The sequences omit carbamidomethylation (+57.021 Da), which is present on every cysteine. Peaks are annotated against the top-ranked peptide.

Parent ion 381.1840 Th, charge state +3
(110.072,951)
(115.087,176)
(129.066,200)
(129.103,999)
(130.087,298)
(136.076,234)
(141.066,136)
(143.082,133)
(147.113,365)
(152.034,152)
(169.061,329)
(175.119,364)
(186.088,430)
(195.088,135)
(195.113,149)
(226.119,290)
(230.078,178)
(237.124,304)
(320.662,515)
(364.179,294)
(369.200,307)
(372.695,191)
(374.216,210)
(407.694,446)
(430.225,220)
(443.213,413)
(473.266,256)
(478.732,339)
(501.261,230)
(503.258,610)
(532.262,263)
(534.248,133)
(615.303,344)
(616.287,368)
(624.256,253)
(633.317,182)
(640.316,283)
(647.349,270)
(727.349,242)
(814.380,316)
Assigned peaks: 110.07 imm(H); 115.09 internal-AA-CO; 143.08 internal-AA; 169.06 b2-NH3; 175.12 y1; 186.09 b2; 320.66 y5++; 364.18 y6++; 374.22 y3; 407.69 y7++; 443.21 y8++; 478.73 y9++; 503.26 y4; 534.25 y10-NH3++; 640.32 y5; 727.35 y6; 814.38 y7
Match: GQAASSHEQAR
Confidence: confident, 99%
Modified residues: none
Chemical formula: C44H72N18O18
Intensity explained: 49%
Protein: Filaggrin (FLG, P20930)
Taxon: Homo sapiens
Precursor neutral mass: 1140.530 Da

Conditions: The sample material stems from Homo sapiens. Sample details: material: stimulated saliva; extract: LysC and trypsin digest; method: nano-LC C18 reversed phase, Q Exactive HF, top12 DDA HCD. Precursor fragmentation: HCD.